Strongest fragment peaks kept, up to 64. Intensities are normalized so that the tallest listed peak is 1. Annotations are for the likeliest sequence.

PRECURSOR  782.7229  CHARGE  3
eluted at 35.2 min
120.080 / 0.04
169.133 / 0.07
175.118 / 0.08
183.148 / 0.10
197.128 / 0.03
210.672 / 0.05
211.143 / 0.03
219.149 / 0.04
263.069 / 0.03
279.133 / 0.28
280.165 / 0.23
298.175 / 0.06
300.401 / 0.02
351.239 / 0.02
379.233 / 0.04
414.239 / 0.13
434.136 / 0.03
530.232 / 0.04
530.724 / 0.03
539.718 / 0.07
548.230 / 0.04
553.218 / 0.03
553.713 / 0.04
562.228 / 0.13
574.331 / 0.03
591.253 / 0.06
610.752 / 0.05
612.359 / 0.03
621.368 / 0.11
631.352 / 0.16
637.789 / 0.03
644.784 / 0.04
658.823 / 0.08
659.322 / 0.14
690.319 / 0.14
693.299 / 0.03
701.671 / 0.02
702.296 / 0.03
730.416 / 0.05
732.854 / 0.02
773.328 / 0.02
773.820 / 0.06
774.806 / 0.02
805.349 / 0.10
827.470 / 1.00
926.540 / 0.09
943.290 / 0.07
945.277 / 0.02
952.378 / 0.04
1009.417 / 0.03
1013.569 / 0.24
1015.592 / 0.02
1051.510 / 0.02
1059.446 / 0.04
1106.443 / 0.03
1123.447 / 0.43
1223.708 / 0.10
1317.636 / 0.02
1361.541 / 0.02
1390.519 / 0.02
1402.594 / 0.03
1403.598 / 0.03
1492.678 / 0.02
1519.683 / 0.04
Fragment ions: y9 (827.470); b10 (1123.447); y11 (1013.569); internal-PLS-18 (280.165); y7 (631.352); b6 (690.319); b10^2 (562.228); y9^2 (414.239); y13 (1223.708); b7 (805.349); internal-PL-28 (183.148); y10 (926.540); y1 (175.118); internal-VP-28 (169.133); internal-PLS (298.175); b5 (591.253); b11^2 (610.752); y8 (730.416); b14 (1519.683); b10-17^2 (553.713); b10-64 (1059.446); b8 (952.378); internal-VP (197.128); internal-DM[Oxidation] (263.069); b13-17 (1403.598); internal-DM[Oxidation]GN (434.136); internal-PL (211.143); y13^2 (612.359); y6 (574.331); b13-17^2 (702.296); b10-18^2 (553.218); b13-18 (1402.594)
Proposed peptide: RGM[Dioxidation]DVVDM[Oxidation]GNPLSVPVGGATLGR
Probability correct: 85%
Other possibilities: nothing close
Modified residues: dioxidation on M3 and oxidation on M8
Precursor mass error: +0.0 ppm
Share of listed intensity explained: 70%
Bonds covered: 13 of 22
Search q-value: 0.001
From protein: ATP synthase subunit beta, chloroplastic (atpB, P19366)
Residues: 87-109
Stretches of unproven order: R1-V5, G9-N10, G18-G22

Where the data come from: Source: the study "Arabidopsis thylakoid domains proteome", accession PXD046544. Sample source (organism): Arabidopsis thaliana. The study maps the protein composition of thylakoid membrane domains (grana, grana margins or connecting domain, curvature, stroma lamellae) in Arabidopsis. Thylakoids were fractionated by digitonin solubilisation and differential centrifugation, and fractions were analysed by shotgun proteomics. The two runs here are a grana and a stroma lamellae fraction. The sample: strain: Col-0; genotype: wild type; material: thylakoid stroma lamellae fraction. Proteins were proteolysed with trypsin. Mass spectrometer Q Exactive, fragmentation HCD.